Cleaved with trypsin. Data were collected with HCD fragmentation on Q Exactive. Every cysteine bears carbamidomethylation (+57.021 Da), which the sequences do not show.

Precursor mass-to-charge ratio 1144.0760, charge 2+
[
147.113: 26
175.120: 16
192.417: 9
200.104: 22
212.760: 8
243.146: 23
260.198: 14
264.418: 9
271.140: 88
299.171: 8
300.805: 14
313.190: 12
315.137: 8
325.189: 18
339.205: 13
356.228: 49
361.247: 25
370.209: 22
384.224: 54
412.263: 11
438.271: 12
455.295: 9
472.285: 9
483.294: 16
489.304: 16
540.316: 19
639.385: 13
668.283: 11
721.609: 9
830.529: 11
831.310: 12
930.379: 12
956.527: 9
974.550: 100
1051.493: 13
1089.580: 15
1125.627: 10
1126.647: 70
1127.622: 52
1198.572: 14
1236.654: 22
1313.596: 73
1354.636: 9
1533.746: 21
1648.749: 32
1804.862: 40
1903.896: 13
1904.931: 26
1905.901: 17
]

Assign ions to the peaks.
y1 = 147.11, y2 = 260.20, y3 = 361.25, y4 = 489.30, y9 = 974.55, y10 = 1089.58, y11 = 1236.65, y13 = 1533.75, y14 = 1648.75, y16 = 1804.86, b3 = 200.10, b4 = 271.14, b5 = 384.22, b6 = 483.29, b7 = 540.32, b8 = 639.39, b11 = 1051.49, b12 = 1198.57, b13 = 1313.60, y4-NH3 = 472.29, a4 = 243.15, a5 = 356.23, a6 = 455.30, GAAI internal = 313.19

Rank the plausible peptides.
AGAAIVGVN[Deamidated]CHFDPSTSLQTIK
Estimated confidence: 0.99
Could also be: none in contention

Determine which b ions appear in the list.
b3, b4, b5, b6, b7, b8, b11, b12 and b13.

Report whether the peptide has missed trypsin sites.
It has none.

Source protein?
Betaine--homocysteine S-methyltransferase 1 (Bhmt, O09171), residues 208 to 229; the same sequence is also encoded elsewhere (other genes: 1).

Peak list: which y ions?
y1, y2, y3, y4, y9, y10, y11, y13, y14 and y16.